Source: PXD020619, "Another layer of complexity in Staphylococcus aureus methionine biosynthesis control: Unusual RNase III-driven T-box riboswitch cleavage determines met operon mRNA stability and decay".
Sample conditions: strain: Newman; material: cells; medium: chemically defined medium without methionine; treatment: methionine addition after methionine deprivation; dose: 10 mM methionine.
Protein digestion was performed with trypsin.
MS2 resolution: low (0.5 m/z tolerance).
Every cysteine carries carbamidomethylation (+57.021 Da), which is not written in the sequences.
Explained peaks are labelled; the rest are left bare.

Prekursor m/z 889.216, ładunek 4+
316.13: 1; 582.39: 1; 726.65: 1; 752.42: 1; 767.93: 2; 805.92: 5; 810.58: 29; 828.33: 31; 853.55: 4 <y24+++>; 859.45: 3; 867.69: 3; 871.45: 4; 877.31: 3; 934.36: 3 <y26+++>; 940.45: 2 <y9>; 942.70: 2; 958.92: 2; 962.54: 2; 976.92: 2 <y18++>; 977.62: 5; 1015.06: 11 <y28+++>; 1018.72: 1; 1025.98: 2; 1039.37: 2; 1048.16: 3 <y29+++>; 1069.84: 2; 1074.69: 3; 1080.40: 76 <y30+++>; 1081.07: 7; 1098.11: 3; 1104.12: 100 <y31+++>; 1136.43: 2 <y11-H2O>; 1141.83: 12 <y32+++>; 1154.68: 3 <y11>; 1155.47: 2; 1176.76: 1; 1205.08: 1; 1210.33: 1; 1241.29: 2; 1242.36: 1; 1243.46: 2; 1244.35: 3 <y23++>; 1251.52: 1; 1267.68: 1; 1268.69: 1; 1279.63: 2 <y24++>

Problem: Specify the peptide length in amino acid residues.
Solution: 33 residues.

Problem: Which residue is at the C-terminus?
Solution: Lysine [K].

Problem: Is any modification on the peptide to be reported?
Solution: Yes: a heavy SILAC label on K16, a heavy SILAC label on K21 and a heavy SILAC label on K33.

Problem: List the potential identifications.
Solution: {"MIAPVLEELAADYEGK[Label:13C(6)15N(2)]ADILK[Label:13C(6)15N(2)]LDVDENPSTAAK[Label:13C(6)15N(2)]": "99%"}

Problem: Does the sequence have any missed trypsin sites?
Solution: No, none.

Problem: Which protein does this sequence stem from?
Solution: Thioredoxin (trxA, P0A0K6), residues 34 to 66; number of other genes with the same peptide: 1.